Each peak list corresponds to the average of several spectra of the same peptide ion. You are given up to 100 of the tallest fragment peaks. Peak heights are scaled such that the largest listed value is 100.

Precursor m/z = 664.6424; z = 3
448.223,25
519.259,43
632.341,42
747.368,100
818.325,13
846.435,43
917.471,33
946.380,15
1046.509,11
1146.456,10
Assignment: GMGLTDENQEAVDLAWSR
ID confidence: very likely
Alternatives: none found
Modified residues: none | Molecular formula: C83H130N24O31S | Calculated mass: 1990.9055 Da | Bonds covered: 8 of 17
Fragment matches: y3 448.223, y4 519.259, y5 632.341, y6 747.368, b8 818.325, y7 846.435, y8 917.471, b9 946.380, y9 1046.509, b11 1146.456

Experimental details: The sample was sourced from Zea mays. Acquired with CID fragmentation.